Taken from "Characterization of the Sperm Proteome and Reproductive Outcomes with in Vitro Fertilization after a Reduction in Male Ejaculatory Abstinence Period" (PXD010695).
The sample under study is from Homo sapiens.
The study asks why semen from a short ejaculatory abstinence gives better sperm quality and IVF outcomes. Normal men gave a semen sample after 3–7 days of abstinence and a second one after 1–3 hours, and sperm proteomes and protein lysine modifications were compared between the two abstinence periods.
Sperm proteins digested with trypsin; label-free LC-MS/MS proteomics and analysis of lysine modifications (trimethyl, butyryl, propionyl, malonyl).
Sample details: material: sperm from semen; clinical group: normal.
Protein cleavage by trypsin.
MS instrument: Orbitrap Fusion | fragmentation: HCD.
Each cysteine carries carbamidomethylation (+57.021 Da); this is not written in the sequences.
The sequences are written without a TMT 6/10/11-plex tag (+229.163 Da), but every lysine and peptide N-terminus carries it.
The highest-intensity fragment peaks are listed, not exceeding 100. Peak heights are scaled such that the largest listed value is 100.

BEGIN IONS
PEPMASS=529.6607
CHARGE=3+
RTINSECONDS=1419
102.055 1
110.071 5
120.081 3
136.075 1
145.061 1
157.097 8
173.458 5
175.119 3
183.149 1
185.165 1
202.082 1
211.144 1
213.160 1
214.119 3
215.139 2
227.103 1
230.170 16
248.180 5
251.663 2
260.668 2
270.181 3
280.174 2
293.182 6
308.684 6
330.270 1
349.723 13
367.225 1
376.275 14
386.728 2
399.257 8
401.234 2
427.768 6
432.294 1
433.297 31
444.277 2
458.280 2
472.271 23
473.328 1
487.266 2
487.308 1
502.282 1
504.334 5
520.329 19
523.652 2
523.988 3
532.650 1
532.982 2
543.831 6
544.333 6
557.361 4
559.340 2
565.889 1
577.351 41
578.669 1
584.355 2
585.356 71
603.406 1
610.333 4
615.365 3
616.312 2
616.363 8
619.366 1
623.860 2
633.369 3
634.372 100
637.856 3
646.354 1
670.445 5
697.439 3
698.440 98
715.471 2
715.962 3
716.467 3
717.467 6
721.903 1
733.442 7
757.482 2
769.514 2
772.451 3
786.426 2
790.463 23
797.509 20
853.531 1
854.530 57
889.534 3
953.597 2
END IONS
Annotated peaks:
- 376.275: y1 +K
- 433.297: y2 +G
- 520.329: y3 +S
- 260.668: y3++
- 577.351: y4 +G
- 634.372: y5 +G
- 733.442: y6 +V
- 367.225: y6++
- 790.463: y7 +G
- 889.534: y8 +V
- 401.234: b2 +GN
- 472.271: b3 +A
- 585.356: b4 +L
- 698.440: b5 +L
- 797.509: b6 +V
- 854.530: b7 +G
- 953.597: b8 +V
- 251.663: y3-H2O++
- 559.340: y4-H2O
- 280.174: y4-H2O++
- 616.363: y5-H2O
- 308.684: y5-H2O++
- 772.451: y7-H2O
- 386.728: y7-H2O++
- 444.277: a3
- 557.361: a4
- 670.445: a5
- 769.514: a6
- 523.652: parent-H2O+++
- 523.988: parent-NH3+++
- 145.061: internal GS
- 157.097: internal VG
- 185.165: internal LV-CO
- 202.082: internal GGS
- 213.160: internal LV
- 214.119: internal GVG
- 270.181: internal LVG
- 230.170: tag ion
Likeliest peptide: GNALLVGVGGSGK
Estimated confidence: secure
Explained intensity: 81%
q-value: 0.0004
Observed mass: 1585.960 Da
Stretches of unproven order: G1-N2